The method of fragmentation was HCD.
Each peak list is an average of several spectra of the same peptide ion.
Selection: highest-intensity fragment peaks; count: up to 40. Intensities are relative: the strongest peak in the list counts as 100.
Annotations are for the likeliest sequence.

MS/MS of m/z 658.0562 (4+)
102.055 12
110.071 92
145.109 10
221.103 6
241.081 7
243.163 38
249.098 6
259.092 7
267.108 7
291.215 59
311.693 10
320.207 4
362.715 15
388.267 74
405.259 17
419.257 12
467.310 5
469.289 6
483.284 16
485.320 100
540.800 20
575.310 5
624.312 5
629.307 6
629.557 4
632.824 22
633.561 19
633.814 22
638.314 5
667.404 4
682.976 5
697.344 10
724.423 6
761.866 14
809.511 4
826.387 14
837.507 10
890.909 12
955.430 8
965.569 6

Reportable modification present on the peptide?
Yes; an iTRAQ 4-plex tag on the N-terminus, an iTRAQ 4-plex tag on K2, phosphorylation on S8 and an iTRAQ 4-plex tag on K18.

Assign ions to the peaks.
291.215 -> y(1) +K[iTRAQ4plex] | 388.267 -> y(2) +P | 485.320 -> y(3) +P | 243.163 -> y(3)++ | 311.693 -> y(4)++ +H | 667.404 -> b(3) +[iTRAQ4plex]-SK[iTRAQ4plex]Y | 724.423 -> b(4) +G | 362.715 -> b(4)++ | 837.507 -> b(5) +L | 419.257 -> b(5)++ | 965.569 -> b(6) +Q | 483.284 -> b(6)++ | 540.800 -> b(7)++ +D | 467.310 -> y(3)-H2O | 575.310 -> b(8)-H3PO4++ | 632.824 -> b(9)-H3PO4++ | 697.344 -> b(10)-H3PO4++ | 761.866 -> b(11)-H3PO4++ | 826.387 -> b(12)-H3PO4++ | 890.909 -> b(13)-H3PO4++ | 955.430 -> b(14)-H3PO4++ | 809.511 -> a(5) | 633.561 -> parent-H3PO4++++ | 241.081 -> EE-H2O internal | 249.098 -> EH-H2O internal | 259.092 -> EE internal | 267.108 -> EH internal | 102.055 -> E immonium | 110.071 -> H immonium | 145.109 -> whole tag | 633.814 -> parent-H3PO4++++ 13C

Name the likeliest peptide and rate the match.
[iTRAQ4plex]-SK[iTRAQ4plex]YGLQDS[Phospho]DEEEEEHPPK[iTRAQ4plex]
Assignment confidence: high, 99%

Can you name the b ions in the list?
b3, b4, b5, b6 and b7.

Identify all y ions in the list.
y1, y2, y3 and y4.

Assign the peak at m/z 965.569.
mz=965.569; ion=b(6); description=the first 6 residues (SKYGLQ), charge 1+

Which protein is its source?
Nuclear pore complex protein Nup98-Nup96 (Nup98, Q6PFD9), residues 881 to 898.